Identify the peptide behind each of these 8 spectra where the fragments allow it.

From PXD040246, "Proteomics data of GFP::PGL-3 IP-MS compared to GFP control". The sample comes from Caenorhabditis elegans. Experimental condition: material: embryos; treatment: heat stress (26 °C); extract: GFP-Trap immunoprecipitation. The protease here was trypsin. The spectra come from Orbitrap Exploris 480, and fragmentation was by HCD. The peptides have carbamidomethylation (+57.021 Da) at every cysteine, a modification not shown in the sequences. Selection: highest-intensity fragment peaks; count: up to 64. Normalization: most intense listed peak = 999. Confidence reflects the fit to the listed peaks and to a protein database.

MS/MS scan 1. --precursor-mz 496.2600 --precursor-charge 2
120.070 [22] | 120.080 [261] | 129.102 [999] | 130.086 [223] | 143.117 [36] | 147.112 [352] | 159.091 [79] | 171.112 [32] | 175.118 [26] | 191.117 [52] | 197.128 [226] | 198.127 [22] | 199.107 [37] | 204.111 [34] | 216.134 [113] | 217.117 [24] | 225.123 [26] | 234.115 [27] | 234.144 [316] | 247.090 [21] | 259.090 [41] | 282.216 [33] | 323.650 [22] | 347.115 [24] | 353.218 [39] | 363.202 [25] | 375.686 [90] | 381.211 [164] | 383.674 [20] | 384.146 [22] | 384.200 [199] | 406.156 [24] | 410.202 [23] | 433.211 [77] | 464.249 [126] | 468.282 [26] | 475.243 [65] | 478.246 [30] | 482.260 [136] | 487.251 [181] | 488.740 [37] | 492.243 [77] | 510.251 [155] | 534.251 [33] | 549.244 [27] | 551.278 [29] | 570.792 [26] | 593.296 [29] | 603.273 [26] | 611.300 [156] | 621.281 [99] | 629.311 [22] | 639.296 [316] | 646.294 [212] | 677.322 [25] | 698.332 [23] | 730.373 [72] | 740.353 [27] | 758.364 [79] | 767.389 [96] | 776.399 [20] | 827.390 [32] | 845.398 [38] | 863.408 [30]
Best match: (pyro)-ELKEEFSK - 75%
Fragment annotation:
* 120.08 = F immonium
* 129.10 = y1-H2O
* 130.09 = y1-NH3
* 147.11 = y1
* 197.13 = a2
* 216.13 = y2-H2O
* 217.12 = y2-NH3
* 225.12 = b2
* 234.14 = y2
* 259.09 = int EE
* 353.22 = b3
* 363.20 = y3-H2O
* 375.69 = y6-NH3²⁺
* 381.21 = y3
* 384.20 = y6²⁺
* 406.16 = int EEF
* 464.25 = b4-H2O
* 482.26 = b4
* 487.25 = precursor-H2O²⁺
* 492.24 = y4-H2O
* 510.25 = y4
* 534.25 = int KEEF
* 593.30 = b5-H2O
* 611.30 = b5
* 621.28 = y5-H2O
* 639.30 = y5
* 730.37 = a6
* 740.35 = b6-H2O
* 758.36 = b6
* 767.39 = y6
* 827.39 = b7-H2O
* 845.40 = b7

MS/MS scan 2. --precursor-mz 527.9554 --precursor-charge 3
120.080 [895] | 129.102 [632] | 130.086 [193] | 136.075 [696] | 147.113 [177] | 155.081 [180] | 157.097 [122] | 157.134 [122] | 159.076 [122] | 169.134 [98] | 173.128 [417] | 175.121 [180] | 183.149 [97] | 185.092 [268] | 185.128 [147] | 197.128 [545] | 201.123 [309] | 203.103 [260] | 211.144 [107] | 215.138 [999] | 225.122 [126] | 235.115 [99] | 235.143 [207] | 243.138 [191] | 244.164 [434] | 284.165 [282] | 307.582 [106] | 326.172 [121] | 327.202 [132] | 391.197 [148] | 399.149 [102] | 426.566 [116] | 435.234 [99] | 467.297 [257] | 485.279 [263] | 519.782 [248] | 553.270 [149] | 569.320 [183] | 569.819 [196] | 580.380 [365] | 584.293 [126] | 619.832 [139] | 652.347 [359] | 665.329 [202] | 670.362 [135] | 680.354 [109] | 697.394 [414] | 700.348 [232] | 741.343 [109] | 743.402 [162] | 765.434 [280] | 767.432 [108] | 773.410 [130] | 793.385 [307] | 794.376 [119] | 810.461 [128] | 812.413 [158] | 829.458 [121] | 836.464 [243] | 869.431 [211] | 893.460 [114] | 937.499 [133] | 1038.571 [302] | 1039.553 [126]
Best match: ELTTVTTALVKT(ph)PK - 99%
Precursor error: +1.1 ppm; Protein match: Serine/threonine-protein phosphatase 4 regulatory subunit 1 (ppfr-1, G5ECH5); Species: Caenorhabditis elegans
Fragment annotation:
* 129.10 = y1-H2O
* 130.09 = y1-NH3
* 147.11 = y1
* 215.14 = a2
* 225.12 = b2-H2O
* 243.14 = b2
* 244.16 = y2
* 326.17 = b3-H2O
* 327.20 = y3-H3PO4
* 519.78 = y9²⁺
* 553.27 = y4
* 569.32 = y10²⁺
* 569.82 = y10²⁺ 13C
* 619.83 = y11²⁺
* 652.35 = y5
* 670.36 = y12²⁺
* 765.43 = y6
* 836.46 = y7
* 937.50 = y8
* 1038.57 = y9

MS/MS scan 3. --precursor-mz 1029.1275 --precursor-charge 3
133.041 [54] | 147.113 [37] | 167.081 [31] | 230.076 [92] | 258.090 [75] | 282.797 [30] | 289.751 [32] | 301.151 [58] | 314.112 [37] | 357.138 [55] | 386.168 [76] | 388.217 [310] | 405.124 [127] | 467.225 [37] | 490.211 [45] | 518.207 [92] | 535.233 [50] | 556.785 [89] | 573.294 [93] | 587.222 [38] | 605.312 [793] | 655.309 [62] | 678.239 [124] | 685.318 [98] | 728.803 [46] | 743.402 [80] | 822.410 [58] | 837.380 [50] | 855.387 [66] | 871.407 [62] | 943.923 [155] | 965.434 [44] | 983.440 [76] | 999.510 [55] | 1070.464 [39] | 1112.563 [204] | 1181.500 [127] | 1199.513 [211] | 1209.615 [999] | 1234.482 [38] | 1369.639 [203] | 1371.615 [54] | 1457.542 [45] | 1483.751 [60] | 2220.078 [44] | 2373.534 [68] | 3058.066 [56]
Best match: DGGVGPSDGLQSEPCM(ox)ICPP(ox)GAQGLGGAP(ox)GAK - 40%
Fragment annotation:
* 133.04 = C(cam) immonium
* 147.11 = y1
* 230.08 = b3
* 258.09 = int PC
* 357.14 = int GPSD
* 386.17 = b5
* 388.22 = y4
* 405.12 = int PCM(ox)
* 467.23 = int PP(ox)GAQ
* 518.21 = int PCM(ox)I
* 556.79 = y13²⁺
* 573.29 = y7
* 605.31 = y14²⁺
* 678.24 = int PCM(ox)IC
* 685.32 = y15²⁺
* 743.40 = y9
* 837.38 = b10-H2O
* 855.39 = b10
* 943.92 = y19²⁺
* 965.43 = b11-H2O
* 983.44 = b11
* 999.51 = y12
* 1070.46 = b12
* 1112.56 = y13
* 1181.50 = b13-H2O
* 1199.51 = b13
* 1209.62 = y14
* 1369.64 = y15

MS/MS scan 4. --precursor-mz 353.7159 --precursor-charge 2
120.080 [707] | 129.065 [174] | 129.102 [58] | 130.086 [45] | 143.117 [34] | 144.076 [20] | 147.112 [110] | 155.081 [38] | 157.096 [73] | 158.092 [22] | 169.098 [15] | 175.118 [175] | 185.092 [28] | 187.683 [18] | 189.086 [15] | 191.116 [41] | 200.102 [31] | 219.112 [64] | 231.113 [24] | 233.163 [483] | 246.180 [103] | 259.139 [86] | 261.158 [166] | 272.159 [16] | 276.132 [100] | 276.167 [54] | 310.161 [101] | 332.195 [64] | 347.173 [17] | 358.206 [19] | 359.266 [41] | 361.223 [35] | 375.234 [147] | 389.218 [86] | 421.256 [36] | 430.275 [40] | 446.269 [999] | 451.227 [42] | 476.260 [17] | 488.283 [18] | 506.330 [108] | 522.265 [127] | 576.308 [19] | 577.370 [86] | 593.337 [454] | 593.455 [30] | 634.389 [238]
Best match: AGAFLVK isolated at M+1 - 90%
Protein match: IBR domain-containing protein (CELE_F26F12.3, H2KYE2); Species: Caenorhabditis elegans
Fragment annotation:
* 120.08 = F immonium
* 129.07 = b2
* 129.10 = y1-H2O
* 130.09 = y1-NH3
* 147.11 = y1
* 200.10 = b3
* 246.18 = y2
* 276.13 = int GAF
* 332.20 = int AFL
* 347.17 = b4
* 359.27 = y3
* 389.22 = int GAFL
* 506.33 = y4
* 577.37 = y5
* 634.39 = y6

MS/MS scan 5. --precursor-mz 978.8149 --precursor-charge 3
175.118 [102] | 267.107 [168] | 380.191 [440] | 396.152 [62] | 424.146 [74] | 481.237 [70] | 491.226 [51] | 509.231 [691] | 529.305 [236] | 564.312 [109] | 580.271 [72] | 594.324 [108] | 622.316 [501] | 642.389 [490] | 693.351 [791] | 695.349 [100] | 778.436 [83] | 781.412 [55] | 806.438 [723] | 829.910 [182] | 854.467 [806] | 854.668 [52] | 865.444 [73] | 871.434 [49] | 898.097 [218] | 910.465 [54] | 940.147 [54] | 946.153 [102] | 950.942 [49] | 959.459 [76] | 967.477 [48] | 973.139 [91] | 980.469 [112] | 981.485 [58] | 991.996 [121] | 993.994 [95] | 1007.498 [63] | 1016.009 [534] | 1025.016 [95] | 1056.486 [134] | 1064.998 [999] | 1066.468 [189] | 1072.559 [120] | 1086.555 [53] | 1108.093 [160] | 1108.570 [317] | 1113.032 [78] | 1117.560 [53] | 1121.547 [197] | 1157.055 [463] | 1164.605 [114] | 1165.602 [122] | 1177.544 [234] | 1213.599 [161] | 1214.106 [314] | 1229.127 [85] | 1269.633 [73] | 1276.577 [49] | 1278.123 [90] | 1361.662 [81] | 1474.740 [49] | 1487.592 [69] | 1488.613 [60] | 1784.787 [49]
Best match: LEHEIALPDEEPTAPRTT(ph)PDIPASVR - 75%; alternatively LEHEIALPDEEPTAPRT(ph)TPDIPASVR - 10%
The doubt is over which residue is modified.
Protein match: Ubiquitin carboxyl-terminal hydrolase (usp-5, A0A8D9I6U5); Species: Caenorhabditis elegans
Fragment annotation, assuming the first:
* 175.12 = y1
* 267.11 = int EH
* 380.19 = b3
* 396.15 = int EHE
* 481.24 = a4
* 491.23 = b4-H2O
* 509.23 = b4
* 529.31 = y5
* 594.32 = a5
* 622.32 = b5
* 642.39 = y6
* 693.35 = b6
* 695.35 = y12²⁺
* 806.44 = b7
* 829.91 = y15²⁺
* 854.47 = y8
* 898.10 = y24³⁺
* 946.15 = precursor-H3PO4³⁺
* 967.48 = y18-H3PO4²⁺
* 973.14 = precursor-NH3³⁺
* 992.00 = b18-H3PO4²⁺
* 1016.01 = y19-H3PO4²⁺
* 1056.49 = y19-NH3²⁺
* 1065.00 = y19²⁺
* 1072.56 = y20-H3PO4²⁺
* 1113.03 = y20-NH3²⁺
* 1121.55 = y20²⁺
* 1157.06 = y21²⁺
* 1164.61 = y22-H3PO4²⁺
* 1213.60 = y22²⁺
* 1214.11 = y22²⁺ 13C
* 1229.13 = y23-H3PO4²⁺
* 1278.12 = y23²⁺

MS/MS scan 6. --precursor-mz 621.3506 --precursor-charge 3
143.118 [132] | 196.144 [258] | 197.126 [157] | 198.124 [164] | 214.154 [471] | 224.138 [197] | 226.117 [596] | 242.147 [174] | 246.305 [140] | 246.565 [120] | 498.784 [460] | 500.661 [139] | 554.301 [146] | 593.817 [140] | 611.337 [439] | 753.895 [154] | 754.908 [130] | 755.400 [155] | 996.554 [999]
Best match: QILGLDPQPFHIDVLR isolated at M+1 - 90%
Protein match: WW domain-binding protein wbp-11 (wbp-11, Q09556); Species: Caenorhabditis elegans
Fragment annotation:
* 198.12 = int PQ-CO
* 214.15 = a2
* 224.14 = b2-H2O
* 226.12 = int PQ
* 242.15 = b2
* 498.78 = y8²⁺
* 554.30 = y9-NH3²⁺
* 611.34 = y10²⁺
* 753.90 = y13²⁺
* 996.55 = y8

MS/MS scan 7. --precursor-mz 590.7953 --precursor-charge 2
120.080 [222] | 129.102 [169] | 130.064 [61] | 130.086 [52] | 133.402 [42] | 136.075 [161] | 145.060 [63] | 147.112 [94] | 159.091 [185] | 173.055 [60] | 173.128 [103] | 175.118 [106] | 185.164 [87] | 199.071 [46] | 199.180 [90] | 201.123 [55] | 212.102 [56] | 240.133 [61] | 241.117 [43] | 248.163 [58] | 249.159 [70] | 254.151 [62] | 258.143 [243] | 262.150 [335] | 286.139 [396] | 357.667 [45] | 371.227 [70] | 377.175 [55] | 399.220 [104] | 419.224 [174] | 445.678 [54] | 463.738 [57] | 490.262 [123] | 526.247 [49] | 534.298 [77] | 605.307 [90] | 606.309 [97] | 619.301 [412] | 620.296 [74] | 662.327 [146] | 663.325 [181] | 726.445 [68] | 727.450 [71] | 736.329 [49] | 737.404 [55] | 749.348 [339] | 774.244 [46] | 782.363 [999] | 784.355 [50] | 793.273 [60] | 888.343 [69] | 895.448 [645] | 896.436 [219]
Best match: N(deam)GILYEIDSR - 98%
Precursor error: -0.9 ppm; Protein match: Ubiquitin carboxyl-terminal hydrolase (ubh-1, Q9UAV3); Species: Caenorhabditis elegans
Fragment annotation:
* 136.08 = Y immonium
* 145.06 = a2
* 173.06 = b2
* 175.12 = y1
* 258.14 = a3
* 262.15 = y2
* 286.14 = b3
* 371.23 = a4
* 377.18 = y3
* 399.22 = b4
* 490.26 = y4
* 619.30 = y5
* 782.36 = y6
* 895.45 = y7

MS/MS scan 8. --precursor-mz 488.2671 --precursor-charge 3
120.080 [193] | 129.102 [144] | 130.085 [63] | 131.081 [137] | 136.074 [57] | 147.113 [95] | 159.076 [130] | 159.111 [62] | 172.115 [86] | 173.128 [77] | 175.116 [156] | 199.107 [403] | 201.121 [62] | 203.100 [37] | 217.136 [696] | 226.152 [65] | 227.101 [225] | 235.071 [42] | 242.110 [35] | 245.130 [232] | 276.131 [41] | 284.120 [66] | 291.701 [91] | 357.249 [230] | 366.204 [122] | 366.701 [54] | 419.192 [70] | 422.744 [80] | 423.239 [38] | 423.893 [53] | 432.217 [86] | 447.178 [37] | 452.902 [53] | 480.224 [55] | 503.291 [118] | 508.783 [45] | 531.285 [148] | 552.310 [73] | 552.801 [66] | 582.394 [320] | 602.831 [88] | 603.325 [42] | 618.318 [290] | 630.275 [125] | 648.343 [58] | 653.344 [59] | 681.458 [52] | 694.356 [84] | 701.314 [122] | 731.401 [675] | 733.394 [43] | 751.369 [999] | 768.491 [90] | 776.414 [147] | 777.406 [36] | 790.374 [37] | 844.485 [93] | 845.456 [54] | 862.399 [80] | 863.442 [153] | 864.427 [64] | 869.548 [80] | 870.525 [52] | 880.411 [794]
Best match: no confident match